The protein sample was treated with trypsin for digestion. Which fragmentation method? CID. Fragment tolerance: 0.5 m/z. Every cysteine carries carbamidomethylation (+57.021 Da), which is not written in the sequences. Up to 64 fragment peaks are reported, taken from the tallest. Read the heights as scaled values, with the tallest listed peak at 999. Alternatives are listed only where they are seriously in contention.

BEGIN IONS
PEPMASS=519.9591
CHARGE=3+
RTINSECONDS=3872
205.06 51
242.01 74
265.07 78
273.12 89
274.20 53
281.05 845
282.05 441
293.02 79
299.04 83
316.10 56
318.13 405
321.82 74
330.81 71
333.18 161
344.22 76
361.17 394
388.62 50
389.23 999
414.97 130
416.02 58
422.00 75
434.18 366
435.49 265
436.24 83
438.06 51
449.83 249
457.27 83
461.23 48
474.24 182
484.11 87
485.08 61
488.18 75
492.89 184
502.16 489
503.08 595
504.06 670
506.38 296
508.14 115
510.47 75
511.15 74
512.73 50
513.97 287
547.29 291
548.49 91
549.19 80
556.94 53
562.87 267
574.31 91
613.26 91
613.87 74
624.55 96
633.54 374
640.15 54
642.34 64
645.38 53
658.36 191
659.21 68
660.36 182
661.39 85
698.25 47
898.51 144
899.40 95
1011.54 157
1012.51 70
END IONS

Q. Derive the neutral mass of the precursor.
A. By the relation M = (m/z − 1.00728) × 3, M is 1556.855 Da.

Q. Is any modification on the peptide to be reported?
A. Nope.

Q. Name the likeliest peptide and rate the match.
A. YELEHLIILTASR (confidence 0.99)

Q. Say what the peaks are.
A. 265.07 is a2, 293.02 is b2, 316.10 is y3-NH3, 321.82 is y6-H2O^2, 330.81 is y6^2, 333.18 is y3, 434.18 is y4, 449.83 is b7^2, 506.38 is b8^2, 513.97 is parent-H2O^3, 547.29 is y5, 562.87 is b9^2, 613.26 is b10^2, 624.55 is y11-H2O^2, 633.54 is y11^2, 642.34 is y6-H2O, 660.36 is y6, 661.39 is y6 iso1, 898.51 is b7, 899.40 is b7 iso1, 1011.54 is b8, 1012.51 is b8 iso1

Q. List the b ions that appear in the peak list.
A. b2, b7, b8, b9 and b10.

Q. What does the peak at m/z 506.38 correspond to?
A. m/z 506.38, ion b8^2, the first 8 residues (YELEHLII), charge 2+.

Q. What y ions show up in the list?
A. y3, y4, y5, y6 and y11.

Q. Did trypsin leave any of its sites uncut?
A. No missed cleavages.